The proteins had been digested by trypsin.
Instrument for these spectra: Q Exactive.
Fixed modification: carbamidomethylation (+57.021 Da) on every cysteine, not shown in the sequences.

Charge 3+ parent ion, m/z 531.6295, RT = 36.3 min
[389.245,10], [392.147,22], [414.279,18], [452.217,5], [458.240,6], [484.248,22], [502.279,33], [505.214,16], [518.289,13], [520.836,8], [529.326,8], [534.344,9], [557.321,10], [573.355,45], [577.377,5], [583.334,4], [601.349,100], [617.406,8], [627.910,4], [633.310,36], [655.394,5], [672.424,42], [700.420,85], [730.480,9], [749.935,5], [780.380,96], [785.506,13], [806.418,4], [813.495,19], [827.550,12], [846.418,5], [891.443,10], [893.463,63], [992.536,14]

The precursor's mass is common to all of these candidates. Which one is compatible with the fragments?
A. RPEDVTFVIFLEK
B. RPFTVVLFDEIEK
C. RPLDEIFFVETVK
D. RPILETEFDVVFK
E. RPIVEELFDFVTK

Candidate B. Count of matched b and y ions: 1 for A, 10 for B, 0 for C, 0 for D and 0 for E.

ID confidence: 0.99
What each peak is: 389.25 y3 | 392.15 int FDE | 502.28 b4 | 518.29 y4 | 573.36 a5 | 583.33 b5-H2O | 601.35 b5 | 633.31 y5 | 672.42 a6 | 700.42 b6 | 780.38 y6 | 785.51 a7 | 813.50 b7 | 893.46 y7 | 992.54 y8